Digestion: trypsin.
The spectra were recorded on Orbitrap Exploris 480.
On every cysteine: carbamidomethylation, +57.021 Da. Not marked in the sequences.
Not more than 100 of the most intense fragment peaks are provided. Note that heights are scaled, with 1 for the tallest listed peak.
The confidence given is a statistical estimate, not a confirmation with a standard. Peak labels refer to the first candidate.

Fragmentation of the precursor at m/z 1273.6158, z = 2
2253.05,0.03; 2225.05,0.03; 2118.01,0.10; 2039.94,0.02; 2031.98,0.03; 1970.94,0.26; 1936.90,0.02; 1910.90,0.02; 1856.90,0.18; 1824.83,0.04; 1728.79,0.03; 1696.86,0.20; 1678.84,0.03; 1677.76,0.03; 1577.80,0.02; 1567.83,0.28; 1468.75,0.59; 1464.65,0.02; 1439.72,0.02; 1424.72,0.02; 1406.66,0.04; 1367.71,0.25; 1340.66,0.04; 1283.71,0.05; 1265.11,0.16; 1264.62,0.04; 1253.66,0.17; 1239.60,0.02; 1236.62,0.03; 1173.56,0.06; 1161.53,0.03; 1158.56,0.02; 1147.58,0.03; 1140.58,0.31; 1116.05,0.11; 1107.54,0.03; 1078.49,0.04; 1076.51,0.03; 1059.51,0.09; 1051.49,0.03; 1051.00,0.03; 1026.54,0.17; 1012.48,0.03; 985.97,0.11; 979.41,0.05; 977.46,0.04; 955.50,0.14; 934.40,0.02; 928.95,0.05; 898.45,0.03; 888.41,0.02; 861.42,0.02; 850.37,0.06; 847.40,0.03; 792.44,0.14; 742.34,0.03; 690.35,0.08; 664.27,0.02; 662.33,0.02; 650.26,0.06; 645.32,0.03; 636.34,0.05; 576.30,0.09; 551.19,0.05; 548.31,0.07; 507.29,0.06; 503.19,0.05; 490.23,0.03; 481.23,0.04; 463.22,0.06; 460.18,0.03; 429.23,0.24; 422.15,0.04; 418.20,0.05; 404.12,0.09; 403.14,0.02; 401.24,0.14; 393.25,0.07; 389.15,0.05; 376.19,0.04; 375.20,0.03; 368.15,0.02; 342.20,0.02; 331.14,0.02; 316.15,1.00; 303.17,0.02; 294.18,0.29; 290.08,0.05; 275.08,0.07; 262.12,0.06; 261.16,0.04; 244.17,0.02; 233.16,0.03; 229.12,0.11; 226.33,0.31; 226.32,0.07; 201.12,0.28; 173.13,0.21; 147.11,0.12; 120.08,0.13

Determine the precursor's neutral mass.
2545.217 Da, i.e. (m/z − 1.00728) × 2.

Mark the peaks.
y1 +K at 147.11, y2 +F at 294.18, y3 +V at 393.25, y4 +N at 507.29, y5 +E at 636.34, y6 +R at 792.44, y7 +Y at 955.50, y8 +A at 1026.54, y9 +N at 1140.58, y10 +L at 1253.66, y11 +N at 1367.71, y12 +T at 1468.75, y13 +V at 1567.83, y14 +E at 1696.86, y15 +C at 1856.90, y15^2+ at 928.95, y16 +N at 1970.94, y16^2+ at 985.97, y17 +F at 2118.01, y17^2+ at 1059.51, y18^2+ +L at 1116.05, y19^2+ +D at 1173.56, b2 +SL at 201.12, b3 +D at 316.15, b4 +L at 429.23, b5 +F at 576.30, b6 +N at 690.35, b7 +C at 850.37, b8 +E at 979.41, b9 +V at 1078.49, b12 +TNL at 1406.66, b16 at 1910.90, b17 +E at 2039.94, b19 +NV at 2253.05, y14-H2O at 1678.84, y16-NH3^2+ at 977.46, y17-NH3^2+ at 1051.00, y18-NH3^2+ at 1107.54, b10-H2O at 1161.53, a2 at 173.13, a4 at 401.24, a5 at 548.31, precursor-H2O^2+ at 1264.62, precursor-NH3^2+ at 1265.11, int. LD at 229.12, int. LF-CO at 233.16, int. LF at 261.16, int. FN at 262.12, int. NC at 275.08, int. CE at 290.08, int. LDL at 342.20, int. LFN at 375.20, int. DLF at 376.19, int. CEV at 389.15, int. NCE at 404.12, int. FNC at 422.15, int. DLFN at 490.23, int. NCEV at 503.19, int. FNCE at 551.19, F immonium at 120.08

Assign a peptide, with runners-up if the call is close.
SLDLFNCEVTNLNAYRENVFK (0.99)

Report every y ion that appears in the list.
y1, y2, y3, y4, y5, y6, y7, y8, y9, y10, y11, y12, y13, y14, y15, y16, y17, y18 and y19.

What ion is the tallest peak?
That's b3 at m/z 316.15, in other words the first 3 residues (SLD), charge 1+.

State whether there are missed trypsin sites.
1, on the C-terminal side of R16.